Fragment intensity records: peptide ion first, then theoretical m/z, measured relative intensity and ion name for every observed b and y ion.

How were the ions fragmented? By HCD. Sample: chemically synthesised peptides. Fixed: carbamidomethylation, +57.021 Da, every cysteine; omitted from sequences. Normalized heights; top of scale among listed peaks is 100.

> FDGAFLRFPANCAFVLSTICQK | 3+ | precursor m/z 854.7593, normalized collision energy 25
147.113 7 y1
263.103 10 b2
275.171 4 y2
320.124 9 b3
391.161 10 b4
425.229 2 y7^2+
435.202 23 y3
474.763 3 y8^2+
538.230 4 b5
548.286 15 y4
548.297 15 y9^2+
618.812 5 b11^2+
649.334 19 y5
651.314 5 b6
698.827 19 b12^2+
720.852 5 y12^2+
734.346 44 b13^2+
736.366 77 y6
804.897 6 y14^2+
807.415 12 b7
807.880 46 b14^2+
849.450 100 y7
857.414 32 b15^2+
878.431 5 y15^2+
913.956 7 b16^2+
948.518 51 y8
954.483 11 b8
956.482 10 y16^2+
957.472 9 b17^2+
1013.024 12 y17^2+
1086.558 15 y18^2+
1095.587 45 y9
1122.573 12 b10
1150.588 10 y20^2+
1166.624 11 y10
1208.583 7 b21^2+
1236.616 8 b11
1326.654 6 y11
1467.684 8 b13

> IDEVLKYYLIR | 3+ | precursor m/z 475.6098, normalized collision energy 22
175.119 1 y1
201.147 1 y3^2+
229.118 14 b2
282.679 1 y4^2+
288.203 2 y2
349.708 1 b6^2+
358.161 3 b3
364.211 2 y5^2+
401.287 5 y3
428.258 3 y6^2+
431.239 1 b7^2+
457.229 3 b4
484.800 8 y7^2+
512.771 1 b8^2+
534.334 10 y8^2+
564.350 5 y4
570.313 1 b5
598.856 52 y9^2+
656.369 100 y10^2+
698.408 1 b6
727.414 7 y5
855.509 2 y6
861.472 1 b7
968.593 1 y7
1024.535 1 b8
1137.619 1 b9

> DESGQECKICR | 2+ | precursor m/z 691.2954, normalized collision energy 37
175.119 44 y1
245.077 100 b2
332.109 19 b3
335.150 90 y2
368.683 10 y5^2+
389.130 6 b4
433.205 5 y6^2+
448.234 74 y3
497.234 6 y7^2+
525.745 30 y8^2+
569.261 56 y9^2+
576.329 46 y4
633.782 8 y10^2+
646.231 5 b6
736.359 87 y5
806.262 1 b7
865.402 81 y6
934.357 1 b8
993.460 18 y7
1047.441 3 b9
1050.482 38 y8
1137.514 43 y9
1207.472 1 b10
1266.557 1 y10

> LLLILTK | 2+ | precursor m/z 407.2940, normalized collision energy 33
147.113 36 y1
227.175 93 b2
248.160 56 y2
340.259 34 b3
361.245 53 y3
474.329 38 y4
587.413 100 y5
700.497 41 y6

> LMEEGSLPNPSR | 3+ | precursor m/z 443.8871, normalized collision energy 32
175.119 44 y1
245.132 9 b2
262.151 7 y2
285.653 49 y5^2+
359.204 100 y3
374.174 4 b3
473.247 40 y4
570.299 65 y5
647.271 5 b6
760.355 3 b7
827.437 5 y8

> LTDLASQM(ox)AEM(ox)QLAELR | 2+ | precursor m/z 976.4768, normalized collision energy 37
175.119 33 y1
215.139 15 b2
288.203 58 y2
330.166 100 b3
417.246 24 y3
443.250 7 b4
488.283 35 y4
514.287 7 b5
601.367 18 y5
729.425 19 y6
876.461 13 y7
1005.503 11 y8
1076.541 17 y9
1351.634 2 y11
1438.667 6 y12
1509.704 2 y13

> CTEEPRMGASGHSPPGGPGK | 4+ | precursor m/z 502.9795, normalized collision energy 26
147.113 11 y1
256.645 2 y6^2+
262.086 19 b2
301.187 3 y3
305.171 56 y7^2+
348.687 5 y8^2+
391.128 4 b3
415.230 7 y5
417.217 3 y9^2+
438.517 16 b12^3+
445.728 5 y10^2+
467.528 24 b13^3+
497.249 100 y16^3+
512.283 32 y6
520.171 13 b4
540.263 18 y17^3+
553.273 3 y13^2+
570.244 14 b17^3+
583.278 92 y18^3+
588.742 5 b11^2+
609.336 68 y7
616.960 41 y19^3+
618.793 3 y14^2+
657.272 12 b12^2+
696.367 25 y8
700.788 11 b13^2+